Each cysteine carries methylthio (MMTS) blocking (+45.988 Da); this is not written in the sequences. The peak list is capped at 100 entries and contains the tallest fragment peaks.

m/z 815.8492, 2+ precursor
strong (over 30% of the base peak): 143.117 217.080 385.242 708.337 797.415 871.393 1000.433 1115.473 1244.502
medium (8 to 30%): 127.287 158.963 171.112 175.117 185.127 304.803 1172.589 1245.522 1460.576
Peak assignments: 175.12 y1 +R, 708.34 y6, 871.39 y7 +Y, 1000.43 y8 +E, 1244.50 y10 +ED, 1460.58 y12 +SE, 171.11 b2 +AV, 143.12 a2, 217.08 internal SE
First choice: AVSEEDEYSSDMIR
Certainty: high
Molecular formula: C66H103N17O29S
Theoretical neutral mass: 1629.6828 Da
Error: +0.6 ppm
Backbone bonds with an ion: 6 of 13
Taxon: Saccharomyces cerevisiae

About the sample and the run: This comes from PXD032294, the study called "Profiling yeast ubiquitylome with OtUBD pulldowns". The sample derives from Saccharomyces cerevisiae. The study tests an affinity resin built from a high-affinity ubiquitin-binding domain (OtUBD) for enriching ubiquitylated proteins from budding yeast lysates. One experiment compares OtUBD resin with a control resin under native and denaturing lysis. A second compares OtUBD-enriched ubiquitylomes of wild-type yeast with E3 ligase deletion strains (bre1Δ, pib1Δ) by label-free quantitation. Sample details: material: whole cell lysate, affinity pulldown eluate; medium: YPD; time: mid-exponential phase. Digestion: trypsin. Analysis was carried out on Q Exactive.